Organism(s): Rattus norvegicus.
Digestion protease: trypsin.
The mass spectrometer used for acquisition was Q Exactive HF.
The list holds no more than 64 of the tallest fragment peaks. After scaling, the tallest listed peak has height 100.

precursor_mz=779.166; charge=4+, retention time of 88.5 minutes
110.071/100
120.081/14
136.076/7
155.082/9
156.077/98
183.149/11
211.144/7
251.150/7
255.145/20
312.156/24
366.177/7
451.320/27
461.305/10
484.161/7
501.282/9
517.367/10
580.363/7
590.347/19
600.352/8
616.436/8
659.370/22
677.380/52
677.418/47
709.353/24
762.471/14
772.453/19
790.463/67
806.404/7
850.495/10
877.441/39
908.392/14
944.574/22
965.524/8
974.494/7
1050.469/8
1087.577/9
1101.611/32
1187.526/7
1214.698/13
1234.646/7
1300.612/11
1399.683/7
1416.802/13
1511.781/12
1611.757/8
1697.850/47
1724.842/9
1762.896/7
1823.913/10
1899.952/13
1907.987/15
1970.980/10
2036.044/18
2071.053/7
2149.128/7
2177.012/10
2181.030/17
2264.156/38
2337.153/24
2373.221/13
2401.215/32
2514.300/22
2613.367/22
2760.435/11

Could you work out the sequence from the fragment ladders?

The precursor ion (m/z 779.166, charge 4+) has a neutral mass of 3112.635 Da.

From a start of water plus a proton (19.018), the y ions read from the C-terminal end:
y1 156.077: +137.059 = H
y2 255.145: +99.068 = V
y4 501.282: +246.137 = a gap, perhaps F + V
y5 600.352: +99.070 = V
y7 850.495: +250.143 = a gap, perhaps H + L/I
y8 965.524: +115.029 = D
y ion 1416.802: +451.278 = an open gap
y ion 1762.896: +346.094 = a gap, perhaps C(+57.02) + W
y ion 1899.952: +137.056 = H
From the final y ion to the full peptide (MH+): 1213.69 = an open gap

Reading the b ions from the N-terminus, with a proton (1.007) as the start:
b ion 461.305: +460.298 = a gap, perhaps R, or G + V, after taking off the terminal +304.21
b ion 590.347: +129.042 = E
b ion 677.380: +87.033 = S
b ion 790.463: +113.083 = L/I
b ion 1101.611: +311.148 = an open gap
b ion 1214.698: +113.087 = L/I
b ion 1511.781: +297.083 = a gap, perhaps C(+57.02) + H
b ion 1697.850: +186.069 = a gap, perhaps W, or A + D, or E + G
b ion 1907.987: +210.137 = a gap, perhaps L/I + P
b ion 2036.044: +128.057 = Q
b ion 2149.128: +113.084 = L/I
b ion 2264.156: +115.028 = D
b ion 2401.215: +137.059 = H
b ion 2514.300: +113.085 = L/I
b ion 2613.367: +99.067 = V
b ion 2760.435: +147.068 = F
MH+ - H2O - last b ion: 335.20 = an open gap

Across the two ladders, b 1511.781 to the complement of y 1762.896: 160.03 = C(+57.02)
Across the two ladders, b 2760.435 to the complement of y 255.145: 99.07 = V

Together the steps give <gap 460.298>ESL<gap 311.148>LHC[+57.0215]<gap 186.069><gap 210.137>QLDHLVFVVH, with each open stretch written as its mass. Leu and Ile weigh the same, so both are written L.

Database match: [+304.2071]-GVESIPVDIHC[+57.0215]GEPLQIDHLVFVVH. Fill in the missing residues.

[+304.2071]-GV accounts for the 460.298 gap (calc. 460.297).
PVD accounts for the 311.148 gap (calc. 311.148).
GE accounts for the 186.069 gap (calc. 186.064).
PL accounts for the 210.137 gap (calc. 210.137).
Total: 3112.634 Da calculated, 3112.635 Da from the precursor.

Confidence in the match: 0.99
Fragment matches: {"110.071": "H immonium", "120.081": "F immonium", "156.077": "y1", "183.149": "int(IP-CO)", "211.144": "int(IP)", "251.150": "int(IH)", "255.145": "y2", "312.156": "int(PVD)", "366.177": "int(DIH)", "461.305": "b2", "484.161": "int(HC[+57.0215]GE)", "501.282": "y4", "590.347": "b3", "600.352": "y5", "659.370": "b4-H2O", "677.380": "b4", "762.471": "a5", "772.453": "b5-H2O", "790.463": "b5", "850.495": "y7", "965.524": "y8", "1101.611": "b8", "1214.698": "b9", "1416.802": "y12", "1511.781": "b11", "1697.850": "b13", "1762.896": "y15", "1899.952": "y16", "1907.987": "b15", "2036.044": "b16", "2149.128": "b17", "2264.156": "b18", "2373.221": "a19", "2401.215": "b19", "2514.300": "b20", "2613.367": "b21", "2760.435": "b22"}